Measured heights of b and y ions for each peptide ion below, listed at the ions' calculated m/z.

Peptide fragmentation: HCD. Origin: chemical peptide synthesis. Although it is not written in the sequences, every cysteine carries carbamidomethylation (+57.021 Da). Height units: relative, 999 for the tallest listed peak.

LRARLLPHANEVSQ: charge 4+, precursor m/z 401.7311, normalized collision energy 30
147.076; 290 <y1>
234.108; 70 <y2>
249.169; 20 <b4++>
319.875; 190 <b8+++>
343.554; 110 <b9+++>
362.253; 40 <b6++>
381.568; 789 <b10+++>
410.779; 100 <b7++>
424.583; 999 <b11+++>
457.605; 70 <b12+++>
479.309; 430 <b8++>
486.616; 50 <b13+++>
514.827; 220 <b9++>
571.849; 370 <b10++>
636.370; 869 <b11++>
685.904; 60 <b12++>

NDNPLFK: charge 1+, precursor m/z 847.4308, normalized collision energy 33
147.113; 80 <y1>
230.077; 649 <b2>
294.181; 460 <y2>
344.120; 679 <b3>
407.265; 80 <y3>
441.173; 529 <b4>
504.318; 999 <y4>
554.257; 190 <b5>
618.361; 250 <y5>
701.325; 40 <b6>
733.388; 40 <y6>

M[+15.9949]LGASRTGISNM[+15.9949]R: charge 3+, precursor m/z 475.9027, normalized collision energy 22
261.127; 116 <b2>
262.118; 12 <y4++>
519.261; 70 <y9++>
523.229; 46 <y4>
554.780; 81 <y10++>
583.291; 999 <y11++>
639.833; 128 <y12++>

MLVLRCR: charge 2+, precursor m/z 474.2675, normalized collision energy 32
175.119; 628 <y1>
245.132; 999 <b2>
335.150; 157 <y2>
344.200; 257 <b3>
352.205; 228 <y5++>
387.212; 43 <b6++>
408.747; 342 <y6++>
491.251; 71 <y3>
604.335; 143 <y4>
613.385; 143 <b5>
703.403; 228 <y5>
773.416; 100 <b6>
816.487; 86 <y6>

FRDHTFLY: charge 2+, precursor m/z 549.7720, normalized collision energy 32
182.081; 529 <y1>
278.635; 130 <b4++>
295.165; 360 <y2>
304.177; 40 <b2>
329.159; 999 <b5++>
402.693; 749 <b6++>
419.204; 110 <b3>
459.235; 320 <b7++>
556.263; 380 <b4>
657.310; 400 <b5>
804.379; 719 <b6>
917.463; 160 <b7>

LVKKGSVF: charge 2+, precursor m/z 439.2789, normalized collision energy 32
166.086; 599 <y1>
213.160; 160 <b2>
265.155; 50 <y2>
333.203; 30 <y6++>
356.739; 40 <b7++>
382.737; 140 <y7++>
409.208; 40 <y4>
469.350; 20 <b4>
526.371; 30 <b5>
537.303; 260 <y5>
613.403; 60 <b6>
665.398; 999 <y6>
712.472; 100 <b7>
764.466; 310 <y7>

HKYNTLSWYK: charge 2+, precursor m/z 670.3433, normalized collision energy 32
147.113; 340 <y1>
266.161; 529 <b2>
310.176; 420 <y2>
429.224; 100 <b3>
496.255; 190 <y3>
515.759; 70 <b8++>
543.267; 30 <b4>
583.287; 280 <y4>
601.814; 250 <y9++>
644.315; 60 <b5>
696.372; 50 <y5>
757.399; 80 <b6>
797.419; 60 <y6>
844.431; 120 <b7>
911.462; 190 <y7>
1030.510; 180 <b8>
1074.526; 999 <y8>
1193.574; 90 <b9>
1202.620; 260 <y9>

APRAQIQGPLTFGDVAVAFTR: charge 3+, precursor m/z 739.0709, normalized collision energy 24
175.119; 40 <y1>
276.167; 60 <y2>
325.198; 40 <b3>
383.222; 50 <b7++>
396.235; 30 <b4>
411.733; 80 <b8++>
423.235; 160 <y3>
460.259; 170 <b9++>
494.272; 390 <y4>
516.801; 200 <b10++>
524.294; 90 <b5>
541.785; 70 <y10++>
567.325; 509 <b11++>
592.309; 110 <y11++>
593.341; 400 <y5>
637.378; 170 <b6>
640.859; 210 <b12++>
664.378; 679 <y6>
669.370; 150 <b13++>
697.377; 230 <y13++>
725.888; 190 <y14++>
726.883; 380 <b14++>
763.446; 240 <y7>
765.437; 400 <b7>
776.418; 280 <b15++>
789.917; 50 <y15++>
811.936; 210 <b16++>
822.458; 300 <b8>
846.459; 20 <y16++>
861.470; 100 <b17++>
878.473; 240 <y8>
896.989; 50 <b18++>
935.495; 999 <y9>
970.523; 20 <b19++>
1032.595; 220 <b10>
1082.563; 549 <y10>
1133.643; 110 <b11>
1183.611; 340 <y11>
1296.695; 30 <y12>
1393.747; 30 <y13>
1450.769; 50 <y14>
1452.759; 40 <b14>

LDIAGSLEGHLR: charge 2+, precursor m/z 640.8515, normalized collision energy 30
175.119; 140 <y1>
229.118; 350 <b2>
288.203; 140 <y2>
342.202; 310 <b3>
362.709; 20 <y6++>
406.225; 30 <y7++>
413.239; 70 <b4>
425.262; 30 <y3>
434.735; 120 <y8++>
470.261; 270 <b5>
482.283; 270 <y4>
526.796; 290 <y10++>
557.293; 30 <b6>
584.309; 90 <y11++>
611.326; 240 <y5>
724.410; 180 <y6>
811.442; 230 <y7>
868.464; 999 <y8>
939.501; 829 <y9>
993.500; 20 <b10>
1052.585; 120 <y10>
1167.612; 60 <y11>

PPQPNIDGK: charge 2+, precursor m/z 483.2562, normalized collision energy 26
147.113; 59 <y1>
204.134; 999 <y2>
319.161; 118 <y3>
323.171; 118 <b3>
434.730; 705 <y8++>
643.341; 529 <y6>
647.351; 118 <b6>
762.378; 999 <b7>
819.400; 118 <b8>
868.452; 294 <y8>

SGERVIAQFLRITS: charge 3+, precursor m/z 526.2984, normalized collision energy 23
106.050; 150 <y1>
145.061; 30 <b2>
207.098; 120 <y2>
265.140; 20 <b5++>
295.187; 30 <y5++>
320.182; 20 <y3>
321.682; 130 <b6++>
357.201; 230 <b7++>
368.721; 170 <y6++>
421.230; 480 <b8++>
432.751; 150 <y7++>
468.269; 60 <y8++>
476.283; 220 <y4>
494.764; 190 <b9++>
529.273; 130 <b5>
551.306; 20 <b10++>
589.367; 460 <y5>
629.357; 120 <b11++>
642.357; 270 <b6>
652.396; 20 <y11++>
685.899; 350 <b12++>
713.394; 280 <b7>
716.917; 50 <y12++>
736.435; 999 <y6>
745.428; 40 <y13++>
841.453; 220 <b8>
864.494; 110 <y7>
935.531; 60 <y8>
988.521; 40 <b9>

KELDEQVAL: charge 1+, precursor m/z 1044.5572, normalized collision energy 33
132.102; 20 <y1>
203.139; 60 <y2>
258.145; 260 <b2>
302.207; 30 <y3>
371.229; 539 <b3>
430.266; 40 <y4>
486.256; 859 <b4>
615.298; 569 <b5>
743.357; 879 <b6>
842.425; 999 <b7>
913.463; 480 <b8>